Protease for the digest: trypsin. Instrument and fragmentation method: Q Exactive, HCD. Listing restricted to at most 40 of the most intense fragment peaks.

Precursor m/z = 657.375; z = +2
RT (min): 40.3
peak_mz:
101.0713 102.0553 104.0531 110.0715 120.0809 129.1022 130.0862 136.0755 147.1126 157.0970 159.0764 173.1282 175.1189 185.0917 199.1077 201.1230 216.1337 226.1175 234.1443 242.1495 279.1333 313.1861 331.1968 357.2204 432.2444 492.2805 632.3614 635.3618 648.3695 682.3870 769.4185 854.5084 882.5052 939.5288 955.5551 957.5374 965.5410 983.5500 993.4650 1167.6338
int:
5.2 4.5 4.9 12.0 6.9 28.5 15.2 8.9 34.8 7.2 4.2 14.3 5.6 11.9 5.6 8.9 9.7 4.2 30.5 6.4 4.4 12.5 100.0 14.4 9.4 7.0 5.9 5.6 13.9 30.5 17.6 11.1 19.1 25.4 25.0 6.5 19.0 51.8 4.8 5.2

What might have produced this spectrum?
SIRPIDSLTPSK (0.99)

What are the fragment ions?
147.1126 = y1, 234.1443 = y2, 331.1968 = y3, 432.2444 = y4, 632.3614 = y6, 201.1230 = b2, 357.2204 = b3, 682.3870 = b6, 769.4185 = b7, 882.5052 = b8, 983.5500 = b9, 492.2805 = b9(2+), 1167.6338 = b11, 129.1022 = y1-H2O, 130.0862 = y1-NH3, 216.1337 = y2-H2O, 313.1861 = y3-H2O, 965.5410 = b9-H2O, 173.1282 = a2, 854.5084 = a8, 955.5551 = a9, 648.3695 = precursor-H2O(2+), 157.0970 = internal PS-CO, 185.0917 = internal PS, 199.1077 = internal TP

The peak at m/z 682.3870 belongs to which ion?
The identity of the m/z 682.3870 peak is b6: the first 6 residues (SIRPID), charge 1+.

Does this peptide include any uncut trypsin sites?
Missed sites: 0.

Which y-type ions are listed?
y1, y2, y3, y4 and y6.

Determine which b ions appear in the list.
b2, b3, b6, b7, b8, b9 and b11.